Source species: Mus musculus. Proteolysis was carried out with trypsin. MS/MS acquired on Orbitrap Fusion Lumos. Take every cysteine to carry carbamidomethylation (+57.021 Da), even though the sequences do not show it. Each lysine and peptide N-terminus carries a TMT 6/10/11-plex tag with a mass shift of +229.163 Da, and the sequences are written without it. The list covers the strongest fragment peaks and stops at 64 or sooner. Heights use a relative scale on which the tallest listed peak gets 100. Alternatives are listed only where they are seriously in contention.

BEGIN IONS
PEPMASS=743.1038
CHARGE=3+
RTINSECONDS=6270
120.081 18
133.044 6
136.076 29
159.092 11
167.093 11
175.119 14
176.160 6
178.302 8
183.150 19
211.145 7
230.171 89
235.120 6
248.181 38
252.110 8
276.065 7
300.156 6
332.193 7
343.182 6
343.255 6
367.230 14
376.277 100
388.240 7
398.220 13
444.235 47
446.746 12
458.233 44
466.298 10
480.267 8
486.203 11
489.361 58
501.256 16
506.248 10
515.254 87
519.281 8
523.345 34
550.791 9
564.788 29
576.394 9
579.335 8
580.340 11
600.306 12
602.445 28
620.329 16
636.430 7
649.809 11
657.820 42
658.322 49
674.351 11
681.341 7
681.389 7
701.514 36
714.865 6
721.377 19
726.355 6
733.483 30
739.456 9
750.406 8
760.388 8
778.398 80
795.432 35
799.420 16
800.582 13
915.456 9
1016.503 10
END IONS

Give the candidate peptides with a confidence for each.
1. GTMTTGHNVADLVVILK [99%]

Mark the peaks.
376.28  y1
230.17  tag ion
515.25  b8++
778.40  b6
489.36  y2
658.32  b11++ 13C
458.23  b7++
657.82  b11++
701.51  y4
564.79  b9++
602.45  y3
721.38  b5
620.33  b4
800.58  y5
600.31  b10++
506.25  b8-H2O++
915.46  b7
760.39  b6-H2O
252.11  HN internal
519.28  b3
750.41  a6
388.24  b2
300.16  ADL internal
Likely co-fragmented peptide: HVNTNPLCDLTPIFK (3+), giving b2 466.30, y2 523.35, b3 580.34, y3 636.43, b4 681.39, y4 733.48, b5 795.43